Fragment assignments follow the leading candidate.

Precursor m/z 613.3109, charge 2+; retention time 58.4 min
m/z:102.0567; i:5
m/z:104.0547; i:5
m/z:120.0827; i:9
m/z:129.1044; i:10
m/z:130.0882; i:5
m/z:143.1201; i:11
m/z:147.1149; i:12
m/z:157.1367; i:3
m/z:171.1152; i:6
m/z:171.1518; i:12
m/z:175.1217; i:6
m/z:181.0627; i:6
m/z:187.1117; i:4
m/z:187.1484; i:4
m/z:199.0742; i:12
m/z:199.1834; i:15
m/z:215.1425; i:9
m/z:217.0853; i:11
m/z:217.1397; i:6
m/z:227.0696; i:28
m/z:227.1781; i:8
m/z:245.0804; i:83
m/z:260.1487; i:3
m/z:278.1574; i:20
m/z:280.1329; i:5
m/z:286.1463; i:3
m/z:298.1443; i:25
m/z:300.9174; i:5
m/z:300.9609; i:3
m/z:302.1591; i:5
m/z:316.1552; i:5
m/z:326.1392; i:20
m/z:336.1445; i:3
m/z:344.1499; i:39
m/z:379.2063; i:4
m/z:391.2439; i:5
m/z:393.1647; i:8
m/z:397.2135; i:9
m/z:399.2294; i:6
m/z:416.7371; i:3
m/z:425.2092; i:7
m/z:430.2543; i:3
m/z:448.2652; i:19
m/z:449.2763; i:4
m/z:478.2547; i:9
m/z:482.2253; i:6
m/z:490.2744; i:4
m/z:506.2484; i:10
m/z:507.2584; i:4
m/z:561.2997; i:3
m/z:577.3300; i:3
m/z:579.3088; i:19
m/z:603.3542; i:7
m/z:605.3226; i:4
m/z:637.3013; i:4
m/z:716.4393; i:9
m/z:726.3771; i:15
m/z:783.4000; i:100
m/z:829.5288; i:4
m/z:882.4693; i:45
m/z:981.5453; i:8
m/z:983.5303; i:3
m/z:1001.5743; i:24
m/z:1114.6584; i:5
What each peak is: 783.4000 -> y7, 245.0804 -> b2, 882.4693 -> y8, 344.1499 -> b3, 227.0696 -> b2-18, 326.1392 -> b3-18, 278.1574 -> y2, 448.2652 -> y4, 579.3088 -> y5, 726.3771 -> y6, 147.1149 -> y1, 217.0853 -> a2, 143.1201 -> int GL-28, 129.1044 -> y1-18, 120.0827 -> Imm-F, 393.1647 -> int GFMG, 981.5453 -> y9, 425.2092 -> b4-18, 171.1152 -> int GL, 104.0547 -> Imm-M, 316.1552 -> a3, 302.1591 -> int MGL, 130.0882 -> y1-17, 102.0567 -> a1, 391.2439 -> y3, 260.1487 -> y2-18, 336.1445 -> int GFM, 430.2543 -> y4-18
Top candidate: EDVVGFMGLMK
ID confidence: secure, 99%
Modifications: none
Formula: C54H88N12O16S2
Calculated monoisotopic mass: 1224.5883 Da
Precursor mass error: +15.5 ppm
Share of listed intensity explained: 67%
Bonds covered: 9 of 10
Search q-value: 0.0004
Order taken from the database: E1-D2

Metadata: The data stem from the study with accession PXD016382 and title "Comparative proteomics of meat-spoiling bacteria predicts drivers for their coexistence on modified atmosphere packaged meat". Experimental condition: material: bacterial cells; medium: meat simulation medium; time: exponential growth phase. Protease for the digest: trypsin. The mass spectrometer used was Q Exactive HF-X, with HCD as the fragmentation method.